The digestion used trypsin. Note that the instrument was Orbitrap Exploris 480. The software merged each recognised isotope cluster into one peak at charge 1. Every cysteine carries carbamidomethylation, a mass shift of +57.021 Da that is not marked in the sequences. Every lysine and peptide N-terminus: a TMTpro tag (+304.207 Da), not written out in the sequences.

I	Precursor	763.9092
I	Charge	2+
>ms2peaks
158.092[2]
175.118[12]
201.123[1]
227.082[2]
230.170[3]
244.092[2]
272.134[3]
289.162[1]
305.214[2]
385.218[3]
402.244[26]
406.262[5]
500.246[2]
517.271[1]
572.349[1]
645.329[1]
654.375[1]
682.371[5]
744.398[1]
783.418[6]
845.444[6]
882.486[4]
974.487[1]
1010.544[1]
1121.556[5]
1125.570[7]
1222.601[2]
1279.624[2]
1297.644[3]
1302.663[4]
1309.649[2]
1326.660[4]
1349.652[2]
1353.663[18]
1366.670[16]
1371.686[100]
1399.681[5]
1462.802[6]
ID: TFETVQDLNR
Confidence: 0.99
Molecular formula: C60[13C]7H108N16[15N]2O22
Error: -1.5 ppm
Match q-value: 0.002
Order not fixed by the main ion series: none
Ion assignments: y1 175.12, y2 289.16, y3 402.24, y4 517.27, y5 645.33, y6 744.40, y7 845.44, y8 974.49, y9 1121.56, b1 406.26, b3 682.37, b4 783.42, b5 882.49, b6 1010.54, b7 1125.57, y1-NH3 158.09, y2-NH3 272.13, y3-NH3 385.22, y4-NH3 500.25, a3 654.38, intact tag 305.21